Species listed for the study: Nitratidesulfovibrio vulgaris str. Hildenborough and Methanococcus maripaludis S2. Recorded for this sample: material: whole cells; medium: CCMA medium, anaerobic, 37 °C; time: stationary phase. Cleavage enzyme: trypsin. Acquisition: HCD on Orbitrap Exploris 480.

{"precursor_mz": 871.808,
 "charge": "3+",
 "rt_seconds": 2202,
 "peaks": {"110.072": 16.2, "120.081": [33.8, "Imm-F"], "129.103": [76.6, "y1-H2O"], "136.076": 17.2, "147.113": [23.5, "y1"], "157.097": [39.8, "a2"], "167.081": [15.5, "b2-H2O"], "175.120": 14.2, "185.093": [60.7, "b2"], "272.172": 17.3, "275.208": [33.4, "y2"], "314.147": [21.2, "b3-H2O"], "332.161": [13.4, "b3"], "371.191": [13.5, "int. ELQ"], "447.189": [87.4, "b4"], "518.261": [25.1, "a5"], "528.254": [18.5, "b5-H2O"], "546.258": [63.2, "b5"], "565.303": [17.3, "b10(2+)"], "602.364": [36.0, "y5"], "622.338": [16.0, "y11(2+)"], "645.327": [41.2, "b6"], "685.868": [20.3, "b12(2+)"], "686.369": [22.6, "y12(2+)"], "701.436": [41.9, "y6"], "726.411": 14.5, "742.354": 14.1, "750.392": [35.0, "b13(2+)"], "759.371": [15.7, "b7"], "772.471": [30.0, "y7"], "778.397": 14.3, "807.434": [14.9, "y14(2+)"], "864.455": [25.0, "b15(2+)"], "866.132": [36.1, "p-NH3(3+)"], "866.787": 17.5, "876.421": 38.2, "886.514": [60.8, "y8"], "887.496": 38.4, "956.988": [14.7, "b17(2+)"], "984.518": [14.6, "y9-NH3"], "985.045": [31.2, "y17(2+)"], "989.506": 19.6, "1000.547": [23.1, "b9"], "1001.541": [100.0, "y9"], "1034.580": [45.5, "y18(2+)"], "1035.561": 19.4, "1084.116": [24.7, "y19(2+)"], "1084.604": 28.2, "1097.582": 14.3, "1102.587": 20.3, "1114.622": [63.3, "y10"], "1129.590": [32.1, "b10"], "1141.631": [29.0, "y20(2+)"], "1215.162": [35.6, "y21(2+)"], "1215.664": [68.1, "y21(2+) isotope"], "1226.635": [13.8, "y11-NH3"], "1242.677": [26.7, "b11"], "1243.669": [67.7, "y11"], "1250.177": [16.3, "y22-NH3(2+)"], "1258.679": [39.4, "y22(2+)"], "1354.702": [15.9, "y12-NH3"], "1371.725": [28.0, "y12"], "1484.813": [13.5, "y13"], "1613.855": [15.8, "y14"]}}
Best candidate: PSFDVVNKIELQELDNAVNNVKK, 0.99
Elemental formula: C115H189N31O38 | Monoisotopic mass: 2612.3810 Da | Intensity explained: 85% | Protein match: Nucleotide-binding protein DVU_1981 (DVU_1981, Q72AL1) | Protein positions: 2-24 | Taxon: Nitratidesulfovibrio vulgaris | Order not fixed by the main ion series: K8-I9, N19-V21